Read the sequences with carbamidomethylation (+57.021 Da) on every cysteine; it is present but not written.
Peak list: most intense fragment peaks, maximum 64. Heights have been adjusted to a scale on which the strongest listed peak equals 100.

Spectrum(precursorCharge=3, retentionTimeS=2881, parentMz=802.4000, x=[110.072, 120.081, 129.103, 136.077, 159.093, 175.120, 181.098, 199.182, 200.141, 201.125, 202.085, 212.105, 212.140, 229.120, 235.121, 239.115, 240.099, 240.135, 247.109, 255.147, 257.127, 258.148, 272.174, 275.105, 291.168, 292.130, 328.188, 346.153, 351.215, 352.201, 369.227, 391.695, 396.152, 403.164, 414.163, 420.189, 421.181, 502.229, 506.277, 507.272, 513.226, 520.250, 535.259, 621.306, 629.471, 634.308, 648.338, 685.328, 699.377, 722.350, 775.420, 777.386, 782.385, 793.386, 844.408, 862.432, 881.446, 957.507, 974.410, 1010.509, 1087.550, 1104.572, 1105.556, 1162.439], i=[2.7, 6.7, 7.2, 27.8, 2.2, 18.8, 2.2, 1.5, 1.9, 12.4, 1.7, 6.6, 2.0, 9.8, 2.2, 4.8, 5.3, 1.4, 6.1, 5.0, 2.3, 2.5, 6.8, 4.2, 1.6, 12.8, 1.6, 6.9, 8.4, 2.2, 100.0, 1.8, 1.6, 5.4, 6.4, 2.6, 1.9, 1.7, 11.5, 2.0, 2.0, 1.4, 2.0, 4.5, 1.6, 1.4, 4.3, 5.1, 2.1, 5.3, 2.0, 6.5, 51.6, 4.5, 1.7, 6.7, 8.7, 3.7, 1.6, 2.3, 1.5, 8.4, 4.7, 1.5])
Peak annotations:
  175.120 y1
  272.174 y2
  369.227 y3
  685.328 y6
  782.385 y7
  391.695 y7++
  881.446 y8
  229.120 b2
  328.188 b3
  699.377 b6
  862.432 b7
  1104.572 b9
  634.308 b10++
  255.147 y2-NH3
  351.215 y3-H2O
  352.201 y3-NH3
  957.507 b8-H2O
  1087.550 b9-NH3
  201.125 a2
  202.085 internal NS
  212.105 internal PN
  240.135 internal KE-H2O
  257.127 internal QQ
  258.148 internal KE
  292.130 internal YQ
  414.163 internal PNSD
  420.189 internal YQQ
  535.259 internal KENY
  136.077 imm(Y)
Proposed sequence: DLVKENYLEYQQVPNSDPPR at M+1 (70%) / DLVKENYLEYQQ[Deamidated]VPNSDPPR (15%) / none of these (15%)
Deamidation and a 13C precursor both add about 1 Da.
Source protein: Melanoma-associated antigen B10 (MAGEB10, Q96LZ2) | Neutral mass: 2404.178 Da (M+1 peak)

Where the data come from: The specimen is from Homo sapiens. The protease here was trypsin. How were the ions fragmented? By HCD.